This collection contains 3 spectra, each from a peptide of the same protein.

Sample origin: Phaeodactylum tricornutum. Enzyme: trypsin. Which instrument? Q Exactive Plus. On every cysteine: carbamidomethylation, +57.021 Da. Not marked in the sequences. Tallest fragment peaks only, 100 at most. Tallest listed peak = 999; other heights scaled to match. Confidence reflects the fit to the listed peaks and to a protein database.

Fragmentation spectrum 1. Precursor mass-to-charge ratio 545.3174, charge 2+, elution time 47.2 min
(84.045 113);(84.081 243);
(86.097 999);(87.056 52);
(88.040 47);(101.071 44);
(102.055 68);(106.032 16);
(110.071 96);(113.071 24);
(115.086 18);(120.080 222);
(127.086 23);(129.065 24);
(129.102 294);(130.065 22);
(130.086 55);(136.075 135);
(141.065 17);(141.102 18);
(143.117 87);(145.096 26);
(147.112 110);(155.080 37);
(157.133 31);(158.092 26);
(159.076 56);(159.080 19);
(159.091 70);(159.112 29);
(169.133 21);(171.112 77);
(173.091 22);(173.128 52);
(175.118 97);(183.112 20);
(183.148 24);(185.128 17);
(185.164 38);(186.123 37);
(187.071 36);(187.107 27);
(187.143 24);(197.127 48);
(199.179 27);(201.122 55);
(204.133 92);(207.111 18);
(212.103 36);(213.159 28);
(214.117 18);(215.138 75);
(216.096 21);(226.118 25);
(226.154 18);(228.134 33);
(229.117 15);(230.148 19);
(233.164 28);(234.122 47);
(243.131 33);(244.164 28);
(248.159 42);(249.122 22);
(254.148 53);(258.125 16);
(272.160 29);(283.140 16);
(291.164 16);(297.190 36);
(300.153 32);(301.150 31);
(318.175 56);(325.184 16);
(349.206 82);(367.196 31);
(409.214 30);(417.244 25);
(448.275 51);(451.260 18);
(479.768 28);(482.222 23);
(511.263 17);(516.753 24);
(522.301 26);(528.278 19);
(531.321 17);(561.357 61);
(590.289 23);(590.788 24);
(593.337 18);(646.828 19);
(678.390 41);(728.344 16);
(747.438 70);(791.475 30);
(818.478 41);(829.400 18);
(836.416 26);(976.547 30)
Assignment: LGTAWLVTTK [0.99]
Explained peaks:
* 147.112 = y1
* 248.159 = y2
* 349.206 = y3
* 448.275 = y4
* 561.357 = y5
* 747.438 = y6
* 818.478 = y7
* 976.547 = y9
* 171.112 = b2
* 272.160 = b3
* 129.102 = y1-H2O
* 130.086 = y1-NH3
* 230.148 = y2-H2O
* 451.260 = y8-H2O²⁺
* 479.768 = y9-H2O²⁺
* 254.148 = b3-H2O
* 325.184 = b4-H2O
* 511.263 = b5-H2O
* 143.117 = a2
* 244.164 = a3
* 84.081 = immonium K-NH3
* 86.097 = immonium L/I
* 159.091 = immonium W

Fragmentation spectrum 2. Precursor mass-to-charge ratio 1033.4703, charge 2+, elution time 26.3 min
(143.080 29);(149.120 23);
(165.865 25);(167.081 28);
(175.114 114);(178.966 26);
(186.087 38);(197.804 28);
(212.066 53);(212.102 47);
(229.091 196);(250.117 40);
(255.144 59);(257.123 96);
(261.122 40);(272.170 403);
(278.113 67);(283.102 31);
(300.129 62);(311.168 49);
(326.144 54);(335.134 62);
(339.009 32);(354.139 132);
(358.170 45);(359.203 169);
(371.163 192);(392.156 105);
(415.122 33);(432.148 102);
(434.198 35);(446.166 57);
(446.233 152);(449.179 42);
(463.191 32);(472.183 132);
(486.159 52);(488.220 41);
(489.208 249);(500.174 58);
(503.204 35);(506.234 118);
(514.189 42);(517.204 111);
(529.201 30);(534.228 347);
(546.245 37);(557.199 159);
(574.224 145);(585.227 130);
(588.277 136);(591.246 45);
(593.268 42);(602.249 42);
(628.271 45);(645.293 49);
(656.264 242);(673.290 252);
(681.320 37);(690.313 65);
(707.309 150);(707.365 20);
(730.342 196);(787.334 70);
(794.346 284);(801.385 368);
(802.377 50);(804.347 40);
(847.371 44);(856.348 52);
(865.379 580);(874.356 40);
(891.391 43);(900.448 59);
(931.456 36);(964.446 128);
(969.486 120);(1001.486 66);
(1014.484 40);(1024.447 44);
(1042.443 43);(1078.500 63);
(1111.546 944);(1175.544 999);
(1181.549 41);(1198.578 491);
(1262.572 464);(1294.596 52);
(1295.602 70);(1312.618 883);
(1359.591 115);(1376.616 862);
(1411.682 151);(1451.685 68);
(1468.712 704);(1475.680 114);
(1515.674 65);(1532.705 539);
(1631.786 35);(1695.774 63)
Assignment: AANNYGVNSPNVASNM[Oxidation]SSPR [0.99]
Explained peaks:
* 272.170 = y2
* 359.203 = y3
* 446.233 = y4
* 593.268 = y5
* 707.309 = y6
* 794.346 = y7
* 865.379 = y8
* 964.446 = y9
* 1078.500 = y10
* 1175.544 = y11
* 588.277 = y11²⁺
* 1262.572 = y12
* 1376.616 = y13
* 1475.680 = y14
* 1532.705 = y15
* 1695.774 = y16
* 143.080 = b2
* 257.123 = b3
* 371.163 = b4
* 534.228 = b5
* 591.246 = b6
* 690.313 = b7
* 891.391 = b9
* 255.144 = y2-NH3
* 730.342 = y7-CH4SO
* 801.385 = y8-CH4SO
* 847.371 = y8-H2O
* 900.448 = y9-CH4SO
* 1111.546 = y11-CH4SO
* 1198.578 = y12-CH4SO
* 1312.618 = y13-CH4SO
* 1359.591 = y13-NH3
* 1411.682 = y14-CH4SO
* 1468.712 = y15-CH4SO
* 1515.674 = y15-NH3
* 354.139 = b4-NH3
* 517.204 = b5-NH3
* 574.224 = b6-NH3
* 673.290 = b7-NH3
* 787.334 = b8-NH3
* 874.356 = b9-NH3
* 506.234 = a5
* 186.087 = internal-AN
* 212.102 = internal-PN
* 229.091 = internal-NN
* 250.117 = internal-NY-CO
* 278.113 = internal-NY
* 300.129 = internal-ANN
* 311.168 = internal-PNV
* 335.134 = internal-NYG
* 358.170 = internal-GVNS
* 392.156 = internal-NNY
* 434.198 = internal-NYGV
* 449.179 = internal-NNYG
* 463.191 = internal-ANNY

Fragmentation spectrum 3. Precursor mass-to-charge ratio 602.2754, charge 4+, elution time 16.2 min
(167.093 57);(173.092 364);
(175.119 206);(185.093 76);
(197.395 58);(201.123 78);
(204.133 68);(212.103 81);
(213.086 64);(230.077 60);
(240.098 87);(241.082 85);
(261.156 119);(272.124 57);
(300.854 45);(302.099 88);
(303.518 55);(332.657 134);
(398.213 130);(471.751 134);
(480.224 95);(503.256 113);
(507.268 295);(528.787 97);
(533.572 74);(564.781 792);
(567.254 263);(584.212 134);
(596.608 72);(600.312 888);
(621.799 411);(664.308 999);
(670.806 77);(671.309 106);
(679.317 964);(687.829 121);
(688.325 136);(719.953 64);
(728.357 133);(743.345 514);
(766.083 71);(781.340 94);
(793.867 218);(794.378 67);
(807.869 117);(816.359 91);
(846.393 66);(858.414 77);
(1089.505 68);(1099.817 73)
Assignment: SRRPSPNFADNDQEQPSAM[Oxidation]SR [0.99]
Explained peaks:
* 175.119 = y1
* 480.224 = y4
* 567.254 = y5
* 664.308 = y6
* 332.657 = y6²⁺
* 398.213 = b7²⁺
* 471.751 = b8²⁺
* 507.268 = b9²⁺
* 564.781 = b10²⁺
* 621.799 = b11²⁺
* 679.317 = b12²⁺
* 743.345 = b13²⁺
* 807.869 = b14²⁺
* 503.256 = y5-CH4SO
* 600.312 = y6-CH4SO
* 670.806 = b12-NH3²⁺
* 185.093 = internal-PS
* 212.103 = internal-PN
* 230.077 = internal-DN
* 671.309 = b12-NH3²⁺ 13C

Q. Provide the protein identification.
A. Uncharacterized protein (PTTT1_LOCUS19151, A0A8J9X2U3).

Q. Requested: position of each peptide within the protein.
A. LGTAWLVTTK (419-428), AANNYGVNSPNVASNMSSPR (588-607), SRRPSPNFADNDQEQPSAMSR (667-687).

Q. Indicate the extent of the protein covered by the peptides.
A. 7%, that is 51 of 705 residues.